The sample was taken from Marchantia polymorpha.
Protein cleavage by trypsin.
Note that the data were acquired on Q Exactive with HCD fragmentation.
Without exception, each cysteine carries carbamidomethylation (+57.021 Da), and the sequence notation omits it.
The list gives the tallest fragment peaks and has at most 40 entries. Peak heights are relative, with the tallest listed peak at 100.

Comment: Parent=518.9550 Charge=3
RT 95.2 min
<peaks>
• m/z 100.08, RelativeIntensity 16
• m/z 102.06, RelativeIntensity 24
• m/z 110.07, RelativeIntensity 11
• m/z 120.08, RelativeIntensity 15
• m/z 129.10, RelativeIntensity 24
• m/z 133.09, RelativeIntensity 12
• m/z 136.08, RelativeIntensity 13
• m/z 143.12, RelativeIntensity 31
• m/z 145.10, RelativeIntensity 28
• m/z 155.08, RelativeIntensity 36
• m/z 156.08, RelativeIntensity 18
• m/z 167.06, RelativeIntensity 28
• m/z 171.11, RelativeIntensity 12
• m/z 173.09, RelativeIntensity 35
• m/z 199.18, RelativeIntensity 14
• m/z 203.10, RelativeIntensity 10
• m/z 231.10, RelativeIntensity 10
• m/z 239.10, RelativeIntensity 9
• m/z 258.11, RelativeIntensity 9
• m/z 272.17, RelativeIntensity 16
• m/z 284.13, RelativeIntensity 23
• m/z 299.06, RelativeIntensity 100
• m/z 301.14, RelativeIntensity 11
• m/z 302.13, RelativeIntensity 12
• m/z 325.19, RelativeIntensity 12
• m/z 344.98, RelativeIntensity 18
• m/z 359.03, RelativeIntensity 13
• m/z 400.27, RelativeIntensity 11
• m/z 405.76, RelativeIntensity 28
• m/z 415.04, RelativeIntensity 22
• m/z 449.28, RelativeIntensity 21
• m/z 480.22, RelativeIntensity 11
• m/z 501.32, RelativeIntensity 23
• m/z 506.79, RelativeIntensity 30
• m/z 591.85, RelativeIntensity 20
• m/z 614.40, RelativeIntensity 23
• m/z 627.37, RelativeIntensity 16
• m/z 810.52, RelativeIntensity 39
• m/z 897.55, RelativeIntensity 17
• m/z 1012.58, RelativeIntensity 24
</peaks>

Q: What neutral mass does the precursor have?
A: By the relation M = (m/z − 1.00728) × 3, M is 1553.843 Da.

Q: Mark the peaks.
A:
810.52  y7
155.08  b2-H2O
173.09  b2
143.12  int(GI-CO)
506.79  y9(2+)
145.10  a2
405.76  y7(2+)
102.06  E immonium
1012.58  y9
501.32  y4
614.40  y5
284.13  b3-H2O
449.28  y8(2+)
591.85  y11(2+)
897.55  y8
627.37  y12(2+)
272.17  y2
171.11  int(GI)
302.13  b3
400.27  y3
231.10  int(TE)
203.10  int(TE-CO)
258.11  int(EAG)

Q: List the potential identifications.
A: ATEAGIDSPVLTKPR
Estimated probability: 99%
Other candidates: none in contention

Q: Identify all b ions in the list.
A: b2 and b3.

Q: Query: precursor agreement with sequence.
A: Error in ppm: +1.2 (calculated m/z 518.9544).

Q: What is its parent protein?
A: Pirin-like protein (Mp_5g19670, A0AAF6BK55), residues 77 to 91; number of other genes with the same peptide: 1.

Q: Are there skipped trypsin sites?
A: Missed cleavages: none.